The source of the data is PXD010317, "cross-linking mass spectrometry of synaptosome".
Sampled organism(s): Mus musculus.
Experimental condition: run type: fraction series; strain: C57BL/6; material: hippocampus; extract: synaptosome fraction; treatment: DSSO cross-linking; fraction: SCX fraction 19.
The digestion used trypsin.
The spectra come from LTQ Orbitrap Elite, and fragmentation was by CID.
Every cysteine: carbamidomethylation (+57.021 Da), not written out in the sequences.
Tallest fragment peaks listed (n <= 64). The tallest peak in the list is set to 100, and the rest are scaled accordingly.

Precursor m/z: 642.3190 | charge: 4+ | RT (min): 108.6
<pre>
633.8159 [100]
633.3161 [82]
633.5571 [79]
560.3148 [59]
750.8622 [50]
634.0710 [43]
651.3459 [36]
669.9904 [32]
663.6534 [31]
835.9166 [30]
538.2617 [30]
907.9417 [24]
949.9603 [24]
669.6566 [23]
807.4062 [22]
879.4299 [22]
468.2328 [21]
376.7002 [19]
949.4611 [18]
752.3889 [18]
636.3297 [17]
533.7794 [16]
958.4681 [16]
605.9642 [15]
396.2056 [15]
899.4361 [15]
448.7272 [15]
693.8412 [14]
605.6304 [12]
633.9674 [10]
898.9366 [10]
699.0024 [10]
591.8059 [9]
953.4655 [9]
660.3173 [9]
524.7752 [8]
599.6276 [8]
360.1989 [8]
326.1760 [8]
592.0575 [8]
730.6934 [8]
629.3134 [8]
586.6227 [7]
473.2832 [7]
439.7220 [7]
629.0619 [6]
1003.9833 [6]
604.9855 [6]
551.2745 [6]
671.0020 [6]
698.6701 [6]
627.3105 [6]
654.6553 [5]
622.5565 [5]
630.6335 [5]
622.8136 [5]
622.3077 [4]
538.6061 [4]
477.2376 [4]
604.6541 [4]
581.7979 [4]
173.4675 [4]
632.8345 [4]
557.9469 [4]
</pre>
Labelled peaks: [(360.1989, "y3"), (473.2832, "y4"), (560.3148, "y5"), (551.2745, "y9++"), (636.3297, "y11++"), (693.8412, "y12++"), (750.8622, "y13++"), (807.4062, "y14++"), (538.6061, "y14+++"), (835.9166, "y15++"), (879.4299, "y16++"), (586.6227, "y16+++"), (907.9417, "y17++"), (605.6304, "y17+++"), (958.4681, "y18++"), (538.2617, "b5"), (651.3459, "b6"), (326.1760, "b6++"), (752.3889, "b7"), (376.7002, "b7++"), (448.7272, "b9++"), (953.4655, "b10"), (477.2376, "b10++"), (533.7794, "b11++"), (1003.9833, "b19++"), (669.6566, "b19+++"), (698.6701, "b20+++"), (898.9366, "y17-H2O++"), (899.4361, "y17-NH3++"), (949.4611, "y18-H2O++"), (949.9603, "y18-NH3++"), (396.2056, "b8-H2O++"), (439.7220, "b9-H2O++"), (468.2328, "b10-H2O++"), (524.7752, "b11-H2O++"), (581.7979, "b12-H2O++"), (605.9642, "y17+++ 13C"), (669.9904, "b19+++ 13C"), (699.0024, "b20+++ 13C")]
Peptide: HGTEILTGSGLNDGLW[+31.9898]HSVSINAR (fairly confident)
Molecular formula: C109H172N34O38
Theoretical neutral mass: 2565.2572 Da
Error: -4.0 ppm
Explained intensity: 59%
Bonds covered: 13 of 23
Species: Mus musculus
Neutral mass: 2565.247 Da